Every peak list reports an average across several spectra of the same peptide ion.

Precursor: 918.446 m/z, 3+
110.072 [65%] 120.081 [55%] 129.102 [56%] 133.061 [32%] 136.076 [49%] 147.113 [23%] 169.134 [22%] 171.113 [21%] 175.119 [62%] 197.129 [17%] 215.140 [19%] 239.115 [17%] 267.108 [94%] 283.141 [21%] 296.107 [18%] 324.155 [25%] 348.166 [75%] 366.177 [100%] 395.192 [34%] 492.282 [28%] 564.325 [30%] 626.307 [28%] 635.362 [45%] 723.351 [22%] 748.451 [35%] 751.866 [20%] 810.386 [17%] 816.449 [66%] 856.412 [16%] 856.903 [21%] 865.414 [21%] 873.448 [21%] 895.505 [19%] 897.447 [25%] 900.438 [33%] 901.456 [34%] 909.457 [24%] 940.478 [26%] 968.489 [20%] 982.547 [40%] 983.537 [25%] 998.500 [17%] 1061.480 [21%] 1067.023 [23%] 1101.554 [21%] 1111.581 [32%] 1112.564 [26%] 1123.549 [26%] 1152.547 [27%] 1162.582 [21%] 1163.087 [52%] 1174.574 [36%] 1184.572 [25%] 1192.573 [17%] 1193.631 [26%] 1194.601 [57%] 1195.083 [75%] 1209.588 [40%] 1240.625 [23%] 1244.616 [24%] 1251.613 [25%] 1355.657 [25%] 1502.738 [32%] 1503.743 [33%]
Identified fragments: 366.18 b3, 267.11 b2, 348.17 b3-H2O, 110.07 immonium H, 175.12 y1, 120.08 immonium F, 635.36 y5, 982.55 y8, 748.45 y6, 1503.74 y12 iso1, 1111.58 y9, 1502.74 y12, 564.33 y4, 626.31 b11++, 1152.55 b10, 983.54 y8 iso1, 1251.61 b11, 1355.66 y11, 1240.63 y10, 169.13 int VP-CO, 723.35 b6, 751.87 y12++, 895.51 y7, 239.12 a2, 197.13 int VP, 810.39 b7
Best match: HEVPM[+15.9949]LSLDNVFDEESFLAFNKR (secure)
Modified residues: oxidation on M5
Explained intensity: 46%
Cleavages seen: 15 of 22
Protein match: DNA ligase (ligA, P15042)

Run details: Sample source (organism): Escherichia coli. Fragmentation | HCD.